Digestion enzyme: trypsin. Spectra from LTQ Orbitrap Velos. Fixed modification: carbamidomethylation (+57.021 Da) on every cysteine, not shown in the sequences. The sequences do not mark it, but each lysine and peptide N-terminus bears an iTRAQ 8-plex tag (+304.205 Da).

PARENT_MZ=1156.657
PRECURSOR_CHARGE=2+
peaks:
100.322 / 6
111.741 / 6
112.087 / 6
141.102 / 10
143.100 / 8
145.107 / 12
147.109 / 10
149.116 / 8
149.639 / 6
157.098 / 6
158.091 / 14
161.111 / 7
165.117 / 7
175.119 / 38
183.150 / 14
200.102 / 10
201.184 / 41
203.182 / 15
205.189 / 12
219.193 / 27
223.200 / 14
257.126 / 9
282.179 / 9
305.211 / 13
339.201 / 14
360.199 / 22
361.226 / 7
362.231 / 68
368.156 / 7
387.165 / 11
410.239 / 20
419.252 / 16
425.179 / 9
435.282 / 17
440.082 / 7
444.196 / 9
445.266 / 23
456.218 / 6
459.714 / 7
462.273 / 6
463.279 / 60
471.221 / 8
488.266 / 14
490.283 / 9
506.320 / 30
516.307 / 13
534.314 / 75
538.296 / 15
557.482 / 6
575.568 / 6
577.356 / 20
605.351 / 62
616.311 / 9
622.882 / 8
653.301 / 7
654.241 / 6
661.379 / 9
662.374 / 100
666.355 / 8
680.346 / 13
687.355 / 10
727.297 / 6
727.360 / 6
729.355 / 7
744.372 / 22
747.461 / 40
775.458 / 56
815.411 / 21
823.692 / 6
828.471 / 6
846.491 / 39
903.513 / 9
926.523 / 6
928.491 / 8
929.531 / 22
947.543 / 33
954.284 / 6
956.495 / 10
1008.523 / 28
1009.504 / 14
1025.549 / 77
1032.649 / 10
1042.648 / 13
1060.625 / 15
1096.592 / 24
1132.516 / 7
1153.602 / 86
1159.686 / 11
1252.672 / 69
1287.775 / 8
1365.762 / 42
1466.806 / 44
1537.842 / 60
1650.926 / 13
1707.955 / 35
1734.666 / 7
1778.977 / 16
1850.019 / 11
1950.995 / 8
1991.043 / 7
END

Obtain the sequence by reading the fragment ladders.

The precursor is at m/z 1156.657, its charge is 2+, and its neutral mass is 2311.299 Da.

Beginning at water plus a proton (19.018), read the y ions from the C-terminus:
y1 175.119: +156.101 = R
y ion 360.199: +185.080 = possibly A + N, or G + Q (order not shown)
y ion 488.266: +128.067 = Q
y ion 616.311: +128.045 = Q
y ion 687.355: +71.044 = A
y ion 744.372: +57.017 = G
y ion 815.411: +71.039 = A
y ion 928.491: +113.080 = L/I
y ion 1025.549: +97.058 = P
y ion 1096.592: +71.043 = A
y ion 1153.602: +57.010 = G
y ion 1252.672: +99.070 = V
y ion 1365.762: +113.090 = L/I
y ion 1466.806: +101.044 = T
y ion 1537.842: +71.036 = A
y ion 1650.926: +113.084 = L/I
y ion 1707.955: +57.029 = G
y ion 1778.977: +71.022 = A
y ion 1850.019: +71.042 = A
Interval from the last y ion to the full peptide (MH+): 462.29 = possibly A + S, or G + T, after taking off the terminal +304.21 (order not shown)

b series, N-terminal residue first, counted from a proton (1.007):
b1 362.231: +361.224 = G with the terminal +304.21
b2 463.279: +101.048 = T
b3 534.314: +71.035 = A
b4 605.351: +71.037 = A
b5 662.374: +57.023 = G
b6 775.458: +113.084 = L/I
b7 846.491: +71.033 = A
b8 947.543: +101.052 = T
b9 1060.625: +113.082 = L/I
b10 1159.686: +99.061 = V

The steps fix GTAAGLATLVGAPLAGAQQ[185.080 Da]R, where a mass stands for residues that they leave open. Each L may be isoleucine.

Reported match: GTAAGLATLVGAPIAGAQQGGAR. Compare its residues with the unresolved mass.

GGA accounts for the 185.080 gap (calc. 185.080).
The whole peptide comes to 2311.291 Da, against 2311.299 measured.

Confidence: 99%
Labelled peaks:
112.087: immonium R-NH3
157.098: int. VG
158.091: y1-NH3
175.119: y1
200.102: int. AQ
257.126: int. QQ
282.179: int. API
305.211: intact tag
339.201: int. GAPI
360.199: y4
362.231: b1
410.239: int. PIAGA
435.282: a2
445.266: b2-H2O
463.279: b2
488.266: y5
506.320: a3
516.307: b3-H2O
534.314: b3
538.296: int. PIAGAQ
577.356: a4
605.351: b4
616.311: y6
662.374: b5
687.355: y7
727.360: y8-NH3
744.372: y8
747.461: a6
775.458: b6
815.411: y9
846.491: b7
928.491: y10
929.531: b8-H2O
947.543: b8
1008.523: y11-NH3
1025.549: y11
1060.625: b9
1096.592: y12
1153.602: y13
1159.686: b10
1252.672: y14
1287.775: b12
1365.762: y15
1466.806: y16
1537.842: y17
1650.926: y18
1707.955: y19
1778.977: y20
1850.019: y21